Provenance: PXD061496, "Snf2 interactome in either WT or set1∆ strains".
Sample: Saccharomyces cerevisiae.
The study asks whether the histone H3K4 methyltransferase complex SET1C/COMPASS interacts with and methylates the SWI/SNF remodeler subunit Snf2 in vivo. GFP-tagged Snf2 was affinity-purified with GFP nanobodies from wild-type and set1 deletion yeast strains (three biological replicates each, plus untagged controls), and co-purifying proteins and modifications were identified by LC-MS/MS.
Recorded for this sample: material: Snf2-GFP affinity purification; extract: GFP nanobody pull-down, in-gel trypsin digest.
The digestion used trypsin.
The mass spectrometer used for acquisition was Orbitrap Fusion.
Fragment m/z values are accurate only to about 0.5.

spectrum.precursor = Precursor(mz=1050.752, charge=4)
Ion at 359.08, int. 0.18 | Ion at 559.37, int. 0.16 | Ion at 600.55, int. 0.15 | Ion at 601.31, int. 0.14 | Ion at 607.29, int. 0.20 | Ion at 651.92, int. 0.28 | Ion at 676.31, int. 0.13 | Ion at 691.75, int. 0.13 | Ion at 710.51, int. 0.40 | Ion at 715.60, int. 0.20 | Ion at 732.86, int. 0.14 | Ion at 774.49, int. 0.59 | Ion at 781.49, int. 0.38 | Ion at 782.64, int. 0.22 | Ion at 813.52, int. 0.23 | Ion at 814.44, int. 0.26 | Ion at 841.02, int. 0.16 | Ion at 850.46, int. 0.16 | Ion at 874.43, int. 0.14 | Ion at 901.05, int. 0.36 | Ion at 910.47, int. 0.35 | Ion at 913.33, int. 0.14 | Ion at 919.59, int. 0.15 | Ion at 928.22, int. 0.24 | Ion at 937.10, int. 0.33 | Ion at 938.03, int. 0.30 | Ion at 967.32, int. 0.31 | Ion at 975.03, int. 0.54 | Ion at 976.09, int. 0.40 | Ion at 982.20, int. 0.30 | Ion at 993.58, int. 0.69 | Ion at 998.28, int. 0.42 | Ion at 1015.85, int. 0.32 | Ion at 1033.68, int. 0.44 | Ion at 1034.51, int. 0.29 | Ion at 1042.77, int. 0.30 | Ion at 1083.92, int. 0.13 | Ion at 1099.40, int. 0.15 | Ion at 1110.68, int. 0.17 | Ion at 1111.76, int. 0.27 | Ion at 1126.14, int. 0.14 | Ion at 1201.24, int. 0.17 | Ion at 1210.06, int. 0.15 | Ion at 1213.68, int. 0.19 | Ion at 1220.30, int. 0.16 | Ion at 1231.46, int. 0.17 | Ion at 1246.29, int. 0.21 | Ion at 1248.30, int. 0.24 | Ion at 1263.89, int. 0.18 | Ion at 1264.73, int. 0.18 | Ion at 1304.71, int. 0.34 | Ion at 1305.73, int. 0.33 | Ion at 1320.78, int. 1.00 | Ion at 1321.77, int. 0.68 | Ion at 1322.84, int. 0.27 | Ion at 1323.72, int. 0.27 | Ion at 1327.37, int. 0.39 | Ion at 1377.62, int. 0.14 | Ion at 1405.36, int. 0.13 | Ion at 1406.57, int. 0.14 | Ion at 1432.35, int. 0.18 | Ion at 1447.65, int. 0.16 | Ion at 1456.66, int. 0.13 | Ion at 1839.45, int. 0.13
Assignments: 710.51 y5 | 781.49 y6 | 910.47 y7 | 1320.78 y11 | 774.49 y13²⁺ | 1015.85 y27³⁺ | 359.08 b3 | 813.52 b7 | 1213.68 b11 | 607.29 b11²⁺ | 1456.66 b13 | 1327.37 b24²⁺ | 993.58 b27³⁺ | 982.20 b18-H2O²⁺ | 1110.68 y9 or y19²⁺ | 782.64 y6+i | 1321.77 y11+i
Possible sequences:
* NPFNKPN[+0.9840]IETGENHN[+0.9840]GQSISNENDVKPISIEAPQFYR	very low, 30%
* NPFNKPNIETGEN[+0.9840]HN[+0.9840]GQSISNENDVKPISIEAPQFYR	very low, 5%
* NPFNKPNIETGENHN[+0.9840]GQSISN[+0.9840]ENDVKPISIEAPQFYR	very low, 5%
* none of these	low, 60%
The site of the modification is ambiguous.
Neutral mass: 4198.979 Da